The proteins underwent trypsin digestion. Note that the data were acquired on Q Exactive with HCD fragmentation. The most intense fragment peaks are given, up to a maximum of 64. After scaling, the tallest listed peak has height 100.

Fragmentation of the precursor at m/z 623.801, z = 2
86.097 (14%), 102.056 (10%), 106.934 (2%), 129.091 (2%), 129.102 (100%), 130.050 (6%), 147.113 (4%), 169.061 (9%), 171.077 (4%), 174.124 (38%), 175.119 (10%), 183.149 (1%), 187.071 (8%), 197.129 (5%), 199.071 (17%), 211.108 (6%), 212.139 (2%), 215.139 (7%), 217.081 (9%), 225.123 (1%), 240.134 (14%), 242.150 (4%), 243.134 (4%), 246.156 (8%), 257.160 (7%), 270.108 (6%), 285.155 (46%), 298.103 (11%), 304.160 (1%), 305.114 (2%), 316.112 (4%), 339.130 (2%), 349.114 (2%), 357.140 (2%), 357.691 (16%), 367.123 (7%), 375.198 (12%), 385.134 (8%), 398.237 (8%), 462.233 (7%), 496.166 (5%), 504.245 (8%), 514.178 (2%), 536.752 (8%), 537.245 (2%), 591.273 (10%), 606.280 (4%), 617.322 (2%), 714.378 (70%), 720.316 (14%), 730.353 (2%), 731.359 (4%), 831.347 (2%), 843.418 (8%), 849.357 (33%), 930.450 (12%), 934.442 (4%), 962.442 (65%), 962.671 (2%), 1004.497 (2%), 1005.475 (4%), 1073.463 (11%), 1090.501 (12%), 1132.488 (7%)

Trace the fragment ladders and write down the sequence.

Since the precursor at m/z 623.801 has charge 2+, its neutral mass is 1245.587 Da.

With water plus a proton (19.018) as the starting point, the y ladder from the C-terminus reads:
y1 175.119: +156.101 = R
y2 246.156: +71.037 = A
y3 375.198: +129.042 = E
y4 462.233: +87.035 = S
y5 591.273: +129.040 = E
y6 720.316: +129.043 = E
y7 849.357: +129.041 = E
y8 962.442: +113.085 = L/I
y9 1090.501: +128.059 = Q
From the end of the y ladder to the whole peptide (MH+): 156.09 = V with the terminal +57.02

We read the b series from the N-terminus, starting from a proton (1.007):
b2 285.155: +284.148 = possibly Q + R (order not shown)
b3 398.237: +113.082 = L/I

Match: (+57.02)-VQLEEESEAR, calculated mass 1245.584 Da. Note that the steps do not separate L from I.

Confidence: good, 90%
Fragment annotation: 86.097 = immonium L/I | 102.056 = immonium E | 129.102 = a1 | 175.119 = y1 | 199.071 = int. ES-18 | 215.139 = int. LE-28 | 217.081 = int. ES | 225.123 = int. LE-18 | 242.150 = int. QL | 243.134 = int. LE | 246.156 = y2 | 257.160 = a2 | 285.155 = b2 | 375.198 = y3 | 398.237 = b3 | 462.233 = y4 | 536.752 = y9-18(2+) | 537.245 = y9-17(2+) | 591.273 = y5 | 720.316 = y6 | 831.347 = y7-18 | 849.357 = y7 | 962.442 = y8 | 1090.501 = y9